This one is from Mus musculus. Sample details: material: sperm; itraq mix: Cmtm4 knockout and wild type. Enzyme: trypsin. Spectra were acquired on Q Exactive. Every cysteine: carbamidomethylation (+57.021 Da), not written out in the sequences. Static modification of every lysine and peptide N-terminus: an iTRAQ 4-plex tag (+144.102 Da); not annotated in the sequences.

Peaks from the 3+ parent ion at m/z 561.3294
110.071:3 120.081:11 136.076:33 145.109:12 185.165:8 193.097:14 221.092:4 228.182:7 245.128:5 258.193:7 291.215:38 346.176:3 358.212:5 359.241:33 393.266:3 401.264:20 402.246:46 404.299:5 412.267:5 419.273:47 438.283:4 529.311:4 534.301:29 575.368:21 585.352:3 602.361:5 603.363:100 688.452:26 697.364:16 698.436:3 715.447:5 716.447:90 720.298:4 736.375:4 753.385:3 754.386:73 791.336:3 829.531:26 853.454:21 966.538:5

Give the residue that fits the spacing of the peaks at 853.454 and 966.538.
The gap is 113.084, which matches leucine or isoleucine (L/I), residue mass 113.084.

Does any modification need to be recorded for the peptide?
The answer is no.

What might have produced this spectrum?
LTPFILVGYDQK
Match confidence: 99%

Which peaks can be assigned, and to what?
120.081 imm F | 136.076 imm Y | 145.109 whole tag | 193.097 internal-GY-CO | 221.092 internal-GY | 245.128 internal-PF | 258.193 b1 | 291.215 y1 | 346.176 internal-TPF | 358.212 internal-PFI | 359.241 b2 | 401.264 y2-H2O | 402.246 y2-NH3 | 419.273 y2 | 438.283 b3-H2O | 534.301 y3 | 575.368 a4 | 585.352 b4-H2O | 603.363 b4 | 688.452 a5 | 697.364 y4 | 698.436 b5-H2O | 716.447 b5 | 736.375 y5-H2O | 754.386 y5 | 829.531 b6 | 853.454 y6 | 966.538 y7

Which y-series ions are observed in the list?
y1, y2, y3, y4, y5, y6 and y7.